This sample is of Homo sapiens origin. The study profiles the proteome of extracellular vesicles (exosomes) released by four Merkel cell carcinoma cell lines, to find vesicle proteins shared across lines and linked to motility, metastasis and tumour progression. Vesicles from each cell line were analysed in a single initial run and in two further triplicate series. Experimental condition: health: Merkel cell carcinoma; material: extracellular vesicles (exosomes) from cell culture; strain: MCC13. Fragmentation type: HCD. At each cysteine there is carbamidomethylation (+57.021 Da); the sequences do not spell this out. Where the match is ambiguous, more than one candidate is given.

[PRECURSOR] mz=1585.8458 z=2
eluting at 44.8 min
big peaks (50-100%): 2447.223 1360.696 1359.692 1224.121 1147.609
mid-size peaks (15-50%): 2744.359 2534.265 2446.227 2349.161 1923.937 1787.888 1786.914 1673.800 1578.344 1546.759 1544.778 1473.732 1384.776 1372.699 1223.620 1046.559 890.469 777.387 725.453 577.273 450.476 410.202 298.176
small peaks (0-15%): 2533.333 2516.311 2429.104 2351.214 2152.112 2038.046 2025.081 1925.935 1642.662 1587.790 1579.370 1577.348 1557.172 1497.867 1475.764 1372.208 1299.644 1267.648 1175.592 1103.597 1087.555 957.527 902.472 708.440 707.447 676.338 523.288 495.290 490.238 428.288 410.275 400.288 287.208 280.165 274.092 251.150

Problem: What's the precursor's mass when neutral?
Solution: 3169.677 Da, found by subtracting 1.00728 from the m/z and multiplying the difference by 2.

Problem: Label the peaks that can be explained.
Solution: y3 (490.24), y4 (577.27), y5 (676.34), y6 (777.39), y7 (890.47), y9 (1046.56), y10 (1147.61), y12 (1359.69), y13 (1473.73), y14 (1544.78), y15 (1673.80), y16 (1786.91), y17 (1923.94), y21 (2349.16), y22 (2446.23), y22(2+) (1223.62), y25(2+) (1372.21), b4 (428.29), b7 (725.45), b13 (1384.78), b14 (1497.87), b4-18 (410.28), b7-18 (707.45), b7-17 (708.44), a4 (400.29), precursor-17(2+) (1577.35), int LH (251.15), int VTP-18 (280.17), int VTP (298.18), int PPTN (410.20), int PPTNL (523.29), y22(2+) iso1 (1224.12), y12 iso1 (1360.70), y25(2+) iso1 (1372.70), y22 iso1 (2447.22)

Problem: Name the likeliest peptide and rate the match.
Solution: KVVTPLSPPTNLHLEANPDTGVLTVSWER
Estimated confidence: 99%

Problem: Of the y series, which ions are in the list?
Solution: y3, y4, y5, y6, y7, y9, y10, y12, y13, y14, y15, y16, y17, y21, y22 and y25.